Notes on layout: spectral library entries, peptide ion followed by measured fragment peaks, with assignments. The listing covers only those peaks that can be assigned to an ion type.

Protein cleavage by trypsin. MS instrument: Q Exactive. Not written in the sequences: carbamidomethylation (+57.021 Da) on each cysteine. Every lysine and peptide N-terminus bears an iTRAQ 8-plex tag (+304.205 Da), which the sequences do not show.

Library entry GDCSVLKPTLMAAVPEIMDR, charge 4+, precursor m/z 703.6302
104.053 9 immonium M
175.119 60 y1
181.097 18 int. PT-18
199.107 23 int. PT
227.103 25 int. PE
294.181 10 int. PTL-18
305.209 15 cleaved tag
312.192 9 int. PTL
340.187 10 int. PEI
380.686 18 y6^2+
477.257 15 b2
534.268 20 y4
663.311 13 y5
684.887 79 b7^2+
706.305 8 b4-18
724.320 11 b4
760.364 100 y6
823.383 13 b5
840.478 9 b10^2+
905.995 15 b11^2+
930.466 8 y8
941.522 20 b12^2+
977.035 9 b13^2+
Certainty: 99%

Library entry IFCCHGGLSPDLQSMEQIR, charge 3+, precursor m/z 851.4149
110.071 100 immonium H
133.043 20 immonium C(cam)
175.119 23 y1
185.092 6 int. SP
213.086 17 int. PD
305.209 19 cleaved tag
418.291 46 b1
511.743 16 b5^2+
540.254 23 b6^2+
565.361 20 b2
568.764 48 b7^2+
625.308 8 b8^2+
659.816 22 b9-18^2+
725.388 7 b3
763.371 26 y6
885.412 17 b4
891.430 17 y7
1004.524 31 y8
1216.597 50 y10
1303.631 25 y11
1530.739 15 y14
Certainty: 99%

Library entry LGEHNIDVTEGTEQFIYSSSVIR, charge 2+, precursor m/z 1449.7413
110.072 12 immonium H
175.119 57 y1
305.209 23 cleaved tag
390.298 14 a1
418.292 100 b1
438.172 9 int. GEHN
475.313 41 b2
561.335 11 y5
576.355 12 a3
604.359 75 b3
648.365 32 y6
713.422 25 a4
741.410 41 b4
811.426 47 y7
855.458 82 b5
924.515 11 y8
968.542 28 b6
1071.564 9 y9
1083.570 63 b7
1182.631 14 b8
1199.620 9 y10
1412.729 10 b10
1440.718 15 precursor-18^2+
1486.740 37 y13
1615.763 13 y14
1716.824 39 y15
1815.880 28 y16
1930.899 14 y17
1931.898 29 y17 M+1
2594.211 12 b21-17
Certainty: 99%

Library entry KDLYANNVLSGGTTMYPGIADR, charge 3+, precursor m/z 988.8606
136.076 6 immonium Y
175.118 38 y1
229.093 8 int. NN
305.208 6 cleaved tag
369.257 6 b1^2+
426.769 51 b2^2+
483.311 17 b3^2+
564.842 25 b4^2+
600.364 15 b5^2+
611.314 8 y6-17
628.338 35 y6
657.383 32 b6^2+
705.890 14 b7-17^2+
714.404 100 b7^2+
737.501 7 b1
763.936 36 b8^2+
791.401 12 y7
852.525 15 b2
922.434 10 y8
1023.492 12 y9
1124.547 7 y10
1128.675 6 b4
1181.557 10 y11
1238.577 25 y12
1325.614 46 y13
1438.696 30 y14
Certainty: 99%